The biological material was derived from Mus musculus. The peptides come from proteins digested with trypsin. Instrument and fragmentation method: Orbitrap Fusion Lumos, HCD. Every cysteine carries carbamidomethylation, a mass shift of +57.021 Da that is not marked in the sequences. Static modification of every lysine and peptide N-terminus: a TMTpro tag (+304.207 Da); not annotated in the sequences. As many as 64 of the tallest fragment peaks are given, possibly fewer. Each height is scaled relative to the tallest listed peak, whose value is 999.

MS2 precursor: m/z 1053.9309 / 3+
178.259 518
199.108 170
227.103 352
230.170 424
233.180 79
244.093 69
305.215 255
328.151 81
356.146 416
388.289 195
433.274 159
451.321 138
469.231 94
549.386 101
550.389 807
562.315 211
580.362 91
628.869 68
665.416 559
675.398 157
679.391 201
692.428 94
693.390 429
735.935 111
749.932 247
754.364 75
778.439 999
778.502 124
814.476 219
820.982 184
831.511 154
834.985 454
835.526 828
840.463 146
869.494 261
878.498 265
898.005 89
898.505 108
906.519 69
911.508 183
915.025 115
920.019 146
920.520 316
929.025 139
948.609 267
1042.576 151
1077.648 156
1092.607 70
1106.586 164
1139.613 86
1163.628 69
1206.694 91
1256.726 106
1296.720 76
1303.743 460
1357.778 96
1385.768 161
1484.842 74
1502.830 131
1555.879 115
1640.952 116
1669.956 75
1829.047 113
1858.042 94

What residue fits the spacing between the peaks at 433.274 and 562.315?
gap=129.041; residue=glutamate (E); residue mass=129.043

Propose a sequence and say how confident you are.
  QELRPTLNELGISTPEELGLDKV | very high

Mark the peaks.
[(778.44, "b11^2+"), (835.53, "y5"), (550.39, "y2"), (665.42, "y3"), (1303.74, "y9"), (834.99, "b12^2+"), (693.39, "b9^2+"), (356.15, "int. PEE"), (227.10, "int. PE"), (920.52, "b14-NH3^2+"), (948.61, "y6"), (878.50, "b13^2+"), (869.49, "b13-H2O^2+"), (305.22, "intact tag"), (749.93, "b10^2+"), (814.48, "b4-NH3"), (562.32, "b2"), (199.11, "int. PT"), (1106.59, "b17^2+"), (1385.77, "b9"), (433.27, "b1"), (675.40, "b3"), (1077.65, "y7"), (831.51, "b4"), (920.02, "b14-H2O^2+"), (929.03, "b14^2+"), (778.50, "y4"), (1555.88, "b11"), (1256.73, "b8"), (1357.78, "a9"), (469.23, "int. PEEL"), (1206.69, "y8"), (328.15, "int. TPE"), (244.09, "int. NE"), (628.87, "b8^2+")]

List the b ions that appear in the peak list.
b1, b2, b3, b4, b8, b9, b10, b11, b12, b13, b14 and b17.

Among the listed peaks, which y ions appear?
y2, y3, y4, y5, y6, y7, y8 and y9.